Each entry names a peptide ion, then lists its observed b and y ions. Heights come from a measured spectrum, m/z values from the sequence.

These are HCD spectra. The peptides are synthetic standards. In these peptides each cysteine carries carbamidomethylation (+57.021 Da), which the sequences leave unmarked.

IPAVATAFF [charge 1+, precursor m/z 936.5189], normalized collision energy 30
(166.086, 9)(y1) (211.144, 40)(b2) (282.181, 100)(b3) (313.155, 28)(y2) (381.250, 79)(b4) (452.287, 70)(b5) (553.334, 30)(b6) (624.372, 47)(b7)
(771.440, 23)(b8) (823.435, 14)(y8)

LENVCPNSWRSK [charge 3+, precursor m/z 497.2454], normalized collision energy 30
(147.113, 15)(y1) (234.145, 4)(y2) (243.134, 36)(b2) (357.177, 8)(b3) (389.204, 3)(y6++) (390.246, 3)(y3) (437.730, 27)(y7++) (456.245, 6)(b4)
(517.745, 53)(y8++) (567.280, 16)(y9++) (576.325, 8)(y4) (616.276, 9)(b5) (624.301, 56)(y10++) (663.357, 13)(y5) (688.822, 43)(y11++) (777.400, 9)(y6)
(874.453, 100)(y7) (1034.484, 33)(y8) (1133.552, 2)(y9)

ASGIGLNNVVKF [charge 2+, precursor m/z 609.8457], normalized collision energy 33
(159.076, 19)(b2) (166.086, 6)(y1) (216.098, 14)(b3) (294.181, 55)(y2) (329.182, 7)(b4) (386.203, 4)(b5) (393.250, 17)(y3) (492.318, 4)(y4)
(499.287, 4)(b6) (502.300, 4)(y9++) (606.361, 6)(y5) (720.404, 19)(y6) (826.442, 6)(b9) (833.488, 11)(y7) (890.509, 100)(y8) (925.510, 2)(b10)
(1003.594, 6)(y9) (1060.615, 16)(y10) (1147.647, 2)(y11)

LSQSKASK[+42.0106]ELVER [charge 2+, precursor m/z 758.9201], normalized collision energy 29
(175.119, 14)(y1) (201.123, 2)(b2) (304.162, 10)(y2) (329.182, 7)(b3) (403.230, 8)(y3) (416.214, 13)(b4) (516.314, 10)(y4) (544.309, 8)(b5)
(551.317, 15)(y9++) (594.833, 26)(y10++) (615.346, 16)(b6) (645.357, 13)(y5) (658.862, 30)(y11++) (702.378, 69)(b7) (815.462, 13)(y6) (872.484, 4)(b8)
(902.494, 59)(y7) (973.531, 100)(y8) (1001.526, 6)(b9) (1101.626, 23)(y9) (1114.610, 5)(b10) (1188.658, 39)(y10) (1213.679, 2)(b11) (1316.717, 5)(y11)
(1342.721, 7)(b12)

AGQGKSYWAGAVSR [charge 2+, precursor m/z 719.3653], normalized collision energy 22
(175.119, 6)(y1) (257.124, 15)(b3) (262.151, 16)(y2) (314.146, 19)(b4) (432.257, 10)(y4) (442.241, 32)(b5) (489.278, 22)(y5) (529.273, 17)(b6)
(560.315, 29)(y6) (562.796, 12)(y10++) (591.307, 27)(y11++) (655.336, 26)(y12++) (683.847, 18)(y13++) (692.336, 18)(b7) (746.394, 40)(y7) (878.416, 17)(b8)
(909.458, 34)(y8) (949.453, 19)(b9) (996.490, 100)(y9) (1077.511, 10)(b11) (1176.580, 11)(b12) (1181.606, 25)(y11)